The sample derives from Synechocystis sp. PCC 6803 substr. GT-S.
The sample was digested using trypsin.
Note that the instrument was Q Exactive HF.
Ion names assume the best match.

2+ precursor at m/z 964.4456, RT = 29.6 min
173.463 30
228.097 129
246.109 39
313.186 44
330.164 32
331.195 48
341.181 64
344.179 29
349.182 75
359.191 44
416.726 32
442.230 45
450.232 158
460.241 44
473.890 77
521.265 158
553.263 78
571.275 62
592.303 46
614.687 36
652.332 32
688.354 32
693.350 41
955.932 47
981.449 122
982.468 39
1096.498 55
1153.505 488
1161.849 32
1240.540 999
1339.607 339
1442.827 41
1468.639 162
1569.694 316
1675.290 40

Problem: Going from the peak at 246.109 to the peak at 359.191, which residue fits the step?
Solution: Difference 113.082, in line with leucine or isoleucine (L/I) (residue mass 113.084).

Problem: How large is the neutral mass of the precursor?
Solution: Evaluating 2 × (m/z − 1.00728) gives 1926.877 Da.

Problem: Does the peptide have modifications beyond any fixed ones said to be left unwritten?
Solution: Modifications to report: none.

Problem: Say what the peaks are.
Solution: 349.182: y(3), 450.232: y(4), 521.265: y(5), 592.303: y(6), 693.350: y(7), 981.449: y(10), 1096.498: y(11), 1153.505: y(12), 1240.540: y(13), 1339.607: y(14), 1468.639: y(15), 1569.694: y(16), 246.109: b(3), 359.191: b(4), 460.241: b(5), 688.354: b(7), 228.097: b(3)-H2O, 341.181: b(4)-H2O, 442.230: b(5)-H2O, 571.275: b(6)-H2O, 331.195: a(4), 955.932: p-NH3(2+), 330.164: internal-TEV, 344.179: internal-ITE

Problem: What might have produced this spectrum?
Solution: ASSITEVSGDNSSTAATSSR (0.99)

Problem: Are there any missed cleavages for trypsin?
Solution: Missed sites: 0.

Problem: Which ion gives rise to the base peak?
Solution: The peak at m/z 1240.540 is assigned to y(13), which represents the last 13 residues (SGDNSSTAATSSR), charge 1+.

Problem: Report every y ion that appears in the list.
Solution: y3, y4, y5, y6, y7, y10, y11, y12, y13, y14, y15 and y16.